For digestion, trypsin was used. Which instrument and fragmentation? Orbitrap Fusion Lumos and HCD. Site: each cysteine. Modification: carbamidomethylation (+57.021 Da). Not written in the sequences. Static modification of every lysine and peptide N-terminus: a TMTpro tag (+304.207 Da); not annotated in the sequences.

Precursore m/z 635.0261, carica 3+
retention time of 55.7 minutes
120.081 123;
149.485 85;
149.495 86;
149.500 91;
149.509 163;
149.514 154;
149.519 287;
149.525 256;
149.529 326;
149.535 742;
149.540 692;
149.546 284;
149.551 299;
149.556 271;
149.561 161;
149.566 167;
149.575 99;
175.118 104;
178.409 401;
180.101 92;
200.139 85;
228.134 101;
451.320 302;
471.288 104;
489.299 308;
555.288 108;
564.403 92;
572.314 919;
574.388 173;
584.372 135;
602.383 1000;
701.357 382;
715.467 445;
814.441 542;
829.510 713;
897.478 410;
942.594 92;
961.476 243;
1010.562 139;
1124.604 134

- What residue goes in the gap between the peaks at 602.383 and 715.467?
  With a residue mass of 113.084, leucine or isoleucine (L/I) matches the gap of 113.084.

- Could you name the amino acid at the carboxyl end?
  Arginine, i.e. R.

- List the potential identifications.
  {"PSLINIM[+15.9949]IEPQATR": 0.99}

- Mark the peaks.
  175.12 y1; 200.14 IN-28 internal; 228.13 IN internal; 471.29 b2-18; 489.30 b2; 555.29 y5-17; 572.31 y5; 574.39 a3; 584.37 b3-18; 602.38 b3; 701.36 y6; 715.47 b4; 814.44 y7; 829.51 b5; 897.48 y8-64; 942.59 b6; 961.48 y8; 1010.56 y9-64; 1124.60 y10-64